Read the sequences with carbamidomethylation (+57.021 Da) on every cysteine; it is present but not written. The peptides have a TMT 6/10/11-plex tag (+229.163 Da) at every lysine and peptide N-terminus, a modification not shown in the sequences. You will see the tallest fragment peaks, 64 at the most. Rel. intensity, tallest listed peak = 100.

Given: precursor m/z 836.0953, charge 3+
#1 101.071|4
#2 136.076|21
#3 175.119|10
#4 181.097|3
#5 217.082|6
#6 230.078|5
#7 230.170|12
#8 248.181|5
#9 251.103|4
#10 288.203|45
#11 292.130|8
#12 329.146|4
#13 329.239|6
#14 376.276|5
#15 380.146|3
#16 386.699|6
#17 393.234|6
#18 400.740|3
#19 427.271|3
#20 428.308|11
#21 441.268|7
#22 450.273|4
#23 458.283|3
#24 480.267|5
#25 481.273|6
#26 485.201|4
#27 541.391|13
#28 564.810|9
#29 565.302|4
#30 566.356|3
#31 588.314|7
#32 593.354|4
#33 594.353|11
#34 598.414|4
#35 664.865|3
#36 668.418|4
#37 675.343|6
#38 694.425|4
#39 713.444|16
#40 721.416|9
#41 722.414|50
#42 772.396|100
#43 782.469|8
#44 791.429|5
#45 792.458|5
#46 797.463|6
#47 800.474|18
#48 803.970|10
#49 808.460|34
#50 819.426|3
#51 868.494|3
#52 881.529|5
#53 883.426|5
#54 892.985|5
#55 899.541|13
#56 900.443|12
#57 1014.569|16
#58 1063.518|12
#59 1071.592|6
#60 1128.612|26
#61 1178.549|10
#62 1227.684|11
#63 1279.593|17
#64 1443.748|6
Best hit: VVLGDSVDGGVTDYQPSGGADIR (secure, 99%)
Formula: C104[13C]4H173N28[15N]O39
Calculated mass: 2505.2550 Da
Assignments: Imm-Q = 101.071 | Imm-Y = 136.076 | y1+ = 175.119 | internal-TD = 217.082 | internal-DGG = 230.078 | intact tag = 230.170 | y2+ = 288.203 | internal-YQ = 292.130 | internal-VDGG = 329.146 | b1+ = 329.239 | internal-TDY = 380.146 | y8++ = 386.699 | b2+ = 428.308 | internal-PSGGAD = 485.201 | b3+ = 541.391 | y6+ = 588.314 | b4+ = 598.414 | y7+ = 675.343 | b5+ = 713.444 | y8+ = 772.396 | b6-H2O+ = 782.469 | b6+ = 800.474 | b7-H2O+ = 881.529 | y9-NH3+ = 883.426 | b7+ = 899.541 | b8+ = 1014.569 | y10+ = 1063.518 | b9+ = 1071.592 | b10+ = 1128.612 | y11+ = 1178.549 | b11+ = 1227.684 | y12+ = 1279.593 | b13+ = 1443.748

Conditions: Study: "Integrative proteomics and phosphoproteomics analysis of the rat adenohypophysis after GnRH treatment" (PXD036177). The origin of the sample is Rattus norvegicus. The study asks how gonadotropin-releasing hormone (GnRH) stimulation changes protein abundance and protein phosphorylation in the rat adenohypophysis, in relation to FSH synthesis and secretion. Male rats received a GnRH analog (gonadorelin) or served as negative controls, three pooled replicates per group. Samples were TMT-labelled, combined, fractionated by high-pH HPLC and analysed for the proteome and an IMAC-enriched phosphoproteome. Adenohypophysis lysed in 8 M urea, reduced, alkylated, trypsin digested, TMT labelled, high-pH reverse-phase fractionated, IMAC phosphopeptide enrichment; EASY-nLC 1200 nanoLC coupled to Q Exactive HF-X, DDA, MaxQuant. Conditions of this sample: material: adenohypophysis; multiplexed conditions: negative control and GnRH (gonadorelin) treated. Protease: trypsin. Fragmentation method: HCD.